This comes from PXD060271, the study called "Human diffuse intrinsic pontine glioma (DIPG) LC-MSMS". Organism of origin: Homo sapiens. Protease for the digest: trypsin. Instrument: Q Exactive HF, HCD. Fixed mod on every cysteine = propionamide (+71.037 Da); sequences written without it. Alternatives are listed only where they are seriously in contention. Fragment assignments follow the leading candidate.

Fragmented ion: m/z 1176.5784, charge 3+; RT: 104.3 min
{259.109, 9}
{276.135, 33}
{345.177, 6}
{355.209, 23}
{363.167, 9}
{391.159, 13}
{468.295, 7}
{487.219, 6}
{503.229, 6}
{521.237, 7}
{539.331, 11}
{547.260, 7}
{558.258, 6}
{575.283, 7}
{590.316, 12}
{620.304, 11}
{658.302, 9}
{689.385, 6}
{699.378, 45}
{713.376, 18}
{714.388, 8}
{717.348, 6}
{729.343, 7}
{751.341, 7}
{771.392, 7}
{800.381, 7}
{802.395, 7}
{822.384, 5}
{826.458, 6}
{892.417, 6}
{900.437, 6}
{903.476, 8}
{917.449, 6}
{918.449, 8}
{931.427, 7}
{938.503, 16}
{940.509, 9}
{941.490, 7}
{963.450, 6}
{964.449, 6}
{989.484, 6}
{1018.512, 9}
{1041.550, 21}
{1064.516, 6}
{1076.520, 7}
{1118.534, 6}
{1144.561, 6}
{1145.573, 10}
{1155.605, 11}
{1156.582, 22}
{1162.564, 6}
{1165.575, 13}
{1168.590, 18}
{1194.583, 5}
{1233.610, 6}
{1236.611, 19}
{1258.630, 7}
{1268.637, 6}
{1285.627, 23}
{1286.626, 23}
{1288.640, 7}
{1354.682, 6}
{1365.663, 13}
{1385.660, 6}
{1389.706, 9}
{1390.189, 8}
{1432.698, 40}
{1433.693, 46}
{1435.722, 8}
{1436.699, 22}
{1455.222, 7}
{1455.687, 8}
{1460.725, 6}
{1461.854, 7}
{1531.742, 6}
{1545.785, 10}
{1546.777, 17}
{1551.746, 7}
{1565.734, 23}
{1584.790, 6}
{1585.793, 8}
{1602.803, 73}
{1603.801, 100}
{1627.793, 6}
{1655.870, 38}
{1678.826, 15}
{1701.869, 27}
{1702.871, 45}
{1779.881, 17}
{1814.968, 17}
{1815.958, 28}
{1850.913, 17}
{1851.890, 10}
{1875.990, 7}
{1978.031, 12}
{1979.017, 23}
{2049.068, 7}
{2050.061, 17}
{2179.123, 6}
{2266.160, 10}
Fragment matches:
ion	m/z
b2-NH3	259.109
b2	276.135
SSAV internal	345.177
y3	355.209
b3	363.167
y4	468.295
b5-H2O	503.229
b5	521.237
y5	539.331
b6	620.304
y6	713.376
b7	751.341
b8	822.384
y7	826.458
b9-H2O	917.449
b9-NH3	918.449
y8	940.509
y9	1041.550
y10	1156.582
y21++	1168.590
y11	1285.627
y11 iso1	1286.626
y23-NH3++	1288.640
y12	1432.698
y12 iso1	1433.693
y13	1545.785
y13 iso1	1546.777
y14-H2O	1584.790
y14-NH3	1585.793
y14	1602.803
y14 iso1	1603.801
y15	1701.869
y15 iso1	1702.871
y16	1814.968
y16 iso1	1815.958
y17	1978.031
y18	2049.068
y18 iso1	2050.061
ID: FQSSAVMALQEASEAYLVGLFEDTNLCAIHAK (prob. 99%)
Calculated mass: 3526.7112 Da
Precursor mass error: +0.6 ppm
Bonds covered: 23 of 31
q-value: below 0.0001
Source protein: Histone H3.2 (H3C15, Q71DI3)
Position in protein: 85-116
Species: Homo sapiens